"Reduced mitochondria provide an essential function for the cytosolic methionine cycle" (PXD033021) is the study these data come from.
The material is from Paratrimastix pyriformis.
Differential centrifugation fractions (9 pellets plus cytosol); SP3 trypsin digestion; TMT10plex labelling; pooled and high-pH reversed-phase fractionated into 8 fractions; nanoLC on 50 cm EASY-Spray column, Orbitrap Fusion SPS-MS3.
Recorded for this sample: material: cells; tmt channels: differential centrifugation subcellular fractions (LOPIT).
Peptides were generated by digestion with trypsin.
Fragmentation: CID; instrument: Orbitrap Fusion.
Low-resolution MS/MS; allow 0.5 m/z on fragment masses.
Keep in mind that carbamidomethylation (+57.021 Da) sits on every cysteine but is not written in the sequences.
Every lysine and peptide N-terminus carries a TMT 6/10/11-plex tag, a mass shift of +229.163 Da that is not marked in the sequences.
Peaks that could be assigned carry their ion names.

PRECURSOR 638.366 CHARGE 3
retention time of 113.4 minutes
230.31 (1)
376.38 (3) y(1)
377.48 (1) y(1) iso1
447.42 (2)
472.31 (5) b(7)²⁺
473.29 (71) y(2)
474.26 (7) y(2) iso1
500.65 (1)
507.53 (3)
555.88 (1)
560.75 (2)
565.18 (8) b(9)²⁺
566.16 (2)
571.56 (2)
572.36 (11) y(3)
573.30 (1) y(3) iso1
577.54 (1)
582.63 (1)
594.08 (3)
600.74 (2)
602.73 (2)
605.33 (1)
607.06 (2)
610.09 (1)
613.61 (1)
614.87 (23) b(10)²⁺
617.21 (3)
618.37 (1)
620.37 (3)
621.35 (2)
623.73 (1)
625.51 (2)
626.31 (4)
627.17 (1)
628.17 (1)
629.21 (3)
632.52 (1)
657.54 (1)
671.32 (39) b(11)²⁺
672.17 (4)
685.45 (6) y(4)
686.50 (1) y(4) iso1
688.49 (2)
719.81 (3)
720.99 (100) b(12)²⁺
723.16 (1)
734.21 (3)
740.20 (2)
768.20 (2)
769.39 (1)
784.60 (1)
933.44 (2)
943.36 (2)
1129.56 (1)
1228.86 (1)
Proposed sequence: VMPADAQ[Deamidated]GEVLVPK
Confidence: 85%
Other possibilities: another sequence or form - 15%
Modified residues: deamidation on Q7 | Elemental formula: C80[13C]8H147N17[15N]2O25S | Calculated monoisotopic mass: 1912.0745 Da | Bonds covered: 6 of 13 | Protein match: NADPH-dependent oxidoreductase (PAPYR_896, A0ABQ8UXJ1) | Residues: 148-161 | Neutral mass: 1912.076 Da | Residues the ladder does not order: V1-Q7, G8-E9